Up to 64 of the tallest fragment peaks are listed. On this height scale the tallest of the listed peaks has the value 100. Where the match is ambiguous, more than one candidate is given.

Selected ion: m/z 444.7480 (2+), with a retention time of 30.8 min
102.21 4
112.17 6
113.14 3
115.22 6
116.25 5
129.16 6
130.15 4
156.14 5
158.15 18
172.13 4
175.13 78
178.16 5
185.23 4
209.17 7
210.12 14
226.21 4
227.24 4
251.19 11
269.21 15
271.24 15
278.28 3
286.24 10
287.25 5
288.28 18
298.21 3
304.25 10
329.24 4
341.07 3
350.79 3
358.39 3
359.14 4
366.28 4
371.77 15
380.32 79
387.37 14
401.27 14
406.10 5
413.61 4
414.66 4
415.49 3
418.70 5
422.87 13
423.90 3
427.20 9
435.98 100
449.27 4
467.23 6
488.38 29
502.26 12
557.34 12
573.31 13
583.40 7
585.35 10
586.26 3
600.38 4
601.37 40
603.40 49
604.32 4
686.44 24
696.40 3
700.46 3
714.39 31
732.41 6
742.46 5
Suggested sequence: ERDTVLR - 99%
Elemental formula: C36H65N13O13 | Mass error: -1.2 ppm | Backbone bonds with an ion: 6 of 6 | Neutral mass: 887.481 Da
Fragment annotation:
- 102.21: a1+
- 158.15: y1-NH3+
- 175.13: y1+
- 269.21: b2-NH3+
- 271.24: y2-NH3+
- 286.24: b2+
- 288.28: y2+
- 380.32: y6++
- 387.37: y3+
- 401.27: b3+
- 435.98: precursor-H2O++
- 488.38: y4+
- 502.26: b4+
- 583.40: b5-H2O+
- 585.35: y5-H2O+
- 586.26: y5-H2O+ isotope
- 601.37: b5+
- 603.40: y5+
- 604.32: y5+ isotope
- 686.44: a6+
- 696.40: b6-H2O+
- 714.39: b6+
- 742.46: y6-NH3+

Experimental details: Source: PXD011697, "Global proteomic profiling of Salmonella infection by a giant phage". This sample is of Salmonella phage SPN3US origin. Sample conditions: material: cells; medium: M9CA medium with glucose. Protease: trypsin. Measurements were performed with Orbitrap Fusion Lumos as the instrument. Expect fragment mass errors of up to 0.5 m/z.